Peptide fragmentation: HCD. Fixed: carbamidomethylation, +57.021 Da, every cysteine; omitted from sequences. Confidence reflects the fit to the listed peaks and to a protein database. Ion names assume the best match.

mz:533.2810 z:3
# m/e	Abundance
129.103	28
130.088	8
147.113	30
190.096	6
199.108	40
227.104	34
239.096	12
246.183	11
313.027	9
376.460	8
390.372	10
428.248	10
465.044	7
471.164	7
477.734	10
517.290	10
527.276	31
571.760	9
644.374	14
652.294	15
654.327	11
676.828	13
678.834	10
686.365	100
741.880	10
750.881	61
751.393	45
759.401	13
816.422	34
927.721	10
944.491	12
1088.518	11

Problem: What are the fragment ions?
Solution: 147.113: y_1 +K, 246.183: y_2 +V, 644.374: y_7, 759.401: y_8 +D, 816.422: y_9 +G, 944.491: y_10 +Q, 686.365: y_14^2+, 750.881: y_15^2+ +E, 227.104: b_2 +PE, 477.734: b_9^2+, 676.828: b_14^2+, 129.103: y_1-H2O, 130.088: y_1-NH3, 741.880: y_15-H2O^2+, 199.108: a_2, 527.276: precursor-H2O^3+

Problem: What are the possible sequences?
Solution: PEGEKIQGDGAQAAVK
Match confidence: confident, 99%